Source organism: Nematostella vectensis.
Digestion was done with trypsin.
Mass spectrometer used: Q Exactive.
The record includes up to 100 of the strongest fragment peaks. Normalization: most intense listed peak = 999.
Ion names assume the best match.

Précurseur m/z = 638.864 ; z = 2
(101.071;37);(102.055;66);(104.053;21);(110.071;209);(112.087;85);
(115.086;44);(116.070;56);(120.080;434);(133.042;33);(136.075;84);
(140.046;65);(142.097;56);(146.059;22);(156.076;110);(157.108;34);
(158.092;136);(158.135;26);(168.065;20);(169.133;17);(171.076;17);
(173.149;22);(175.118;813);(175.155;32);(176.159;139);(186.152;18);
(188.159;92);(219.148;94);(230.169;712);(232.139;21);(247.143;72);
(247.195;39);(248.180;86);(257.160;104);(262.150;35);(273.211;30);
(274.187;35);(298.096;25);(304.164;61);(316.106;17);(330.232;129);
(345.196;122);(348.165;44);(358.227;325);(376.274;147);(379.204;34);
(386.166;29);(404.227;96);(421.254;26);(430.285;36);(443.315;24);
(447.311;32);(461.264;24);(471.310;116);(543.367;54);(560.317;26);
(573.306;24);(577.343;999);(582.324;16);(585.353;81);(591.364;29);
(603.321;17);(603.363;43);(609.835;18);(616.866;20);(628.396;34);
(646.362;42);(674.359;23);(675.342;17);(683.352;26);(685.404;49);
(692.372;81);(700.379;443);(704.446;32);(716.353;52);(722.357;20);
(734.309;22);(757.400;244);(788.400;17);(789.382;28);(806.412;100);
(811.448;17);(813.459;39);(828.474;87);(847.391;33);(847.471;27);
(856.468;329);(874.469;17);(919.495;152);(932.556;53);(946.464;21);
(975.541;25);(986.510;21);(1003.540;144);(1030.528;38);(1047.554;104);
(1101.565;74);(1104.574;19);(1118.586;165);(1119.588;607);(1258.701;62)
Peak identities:
- y5, 577.343
- y1, 175.118
- cleaved tag, 230.169
- b4, 700.379
- imm F, 120.080
- b6, 856.468
- b1, 358.227
- b5, 757.400
- y8, 919.495
- b7, 1003.540
- y1-NH3, 158.092
- a1, 330.232
- b2, 471.310
- y2-NH3, 257.160
- y7, 806.412
- y3-NH3, 404.227
- int. VF-CO, 219.148
- a6, 828.474
- imm R-NH3, 112.087
- y6, 692.372
- b3, 585.353
- int. VF, 247.143
- int. GVF, 304.164
- imm Q, 101.071
- y2, 274.187
- y1-H2O, 157.108
- int. NN[Deamidated]GV, 386.166
- y7-NH3, 789.382
- y5-NH3, 560.317
- y3, 421.254
- b4-NH3, 683.352
- a7, 975.541
- a2, 443.315
- b7-NH3, 986.510
- y6-NH3, 675.342
Candidate sequences:
- [TMT6plex]-QINN[Deamidated]GVFVR 0.99
Explained intensity: 63%; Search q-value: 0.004; Source protein: Large ribosomal subunit protein uL30 (NEMVEDRAFT_v1g245394, A7SHY5); Protein positions: 113-121; Taxon: Nematostella vectensis; Precursor neutral mass: 1275.713 Da; Residues the ladder does not order: none